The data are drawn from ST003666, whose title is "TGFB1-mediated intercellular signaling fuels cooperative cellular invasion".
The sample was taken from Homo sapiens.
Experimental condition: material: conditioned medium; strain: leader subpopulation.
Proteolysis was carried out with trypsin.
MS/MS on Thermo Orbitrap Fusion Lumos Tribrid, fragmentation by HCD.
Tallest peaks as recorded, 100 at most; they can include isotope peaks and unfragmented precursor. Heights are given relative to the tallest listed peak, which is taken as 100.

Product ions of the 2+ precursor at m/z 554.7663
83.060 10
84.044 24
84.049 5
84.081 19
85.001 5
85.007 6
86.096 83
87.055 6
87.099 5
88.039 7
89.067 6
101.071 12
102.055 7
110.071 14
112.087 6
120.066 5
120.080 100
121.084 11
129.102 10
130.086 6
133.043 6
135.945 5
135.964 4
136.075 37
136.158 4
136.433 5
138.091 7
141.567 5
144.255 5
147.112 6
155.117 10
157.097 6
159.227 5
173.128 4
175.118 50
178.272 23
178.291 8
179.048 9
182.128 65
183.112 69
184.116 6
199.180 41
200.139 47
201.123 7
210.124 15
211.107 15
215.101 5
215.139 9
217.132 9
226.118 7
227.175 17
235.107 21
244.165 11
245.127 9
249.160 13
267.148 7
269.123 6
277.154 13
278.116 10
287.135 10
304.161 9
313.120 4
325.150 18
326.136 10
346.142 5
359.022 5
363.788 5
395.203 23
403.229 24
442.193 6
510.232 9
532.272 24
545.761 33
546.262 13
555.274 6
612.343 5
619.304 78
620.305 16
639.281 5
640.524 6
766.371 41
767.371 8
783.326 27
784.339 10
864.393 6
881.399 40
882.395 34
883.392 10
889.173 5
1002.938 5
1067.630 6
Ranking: {"QVDFSEVER": "almost certain, 99%"}
Mods: none; Calculated mass: 1107.5197 Da; Mass error: -1.4 ppm; Cleavages seen: 7 of 8; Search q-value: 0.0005; Source protein: Plasminogen activator inhibitor 1 (SERPINE1, P05121); Residues: 146-154; Organism: Homo sapiens; Measured neutral mass: 1107.518 Da; Residues the ladder does not order: Q1-V2
Matched peaks:
ion	m/z
E-H2O immonium	84.044
D immonium	88.039
a1	101.071
E immonium	102.055
R-NH3 immonium	112.087
F immonium	120.080
F immonium M+1	121.084
y1	175.118
a2	200.139
b2-H2O	210.124
b2-NH3	211.107
y2-NH3	287.135
y2	304.161
b3-H2O	325.150
b3-NH3	326.136
y3	403.229
y4	532.272
prec-H2O++	545.761
prec-H2O++ M+1	546.262
y5	619.304
y5 M+1	620.305
y6	766.371
y6 M+1	767.371
y7	881.399
y7 M+1	882.395
y7 M+2	883.392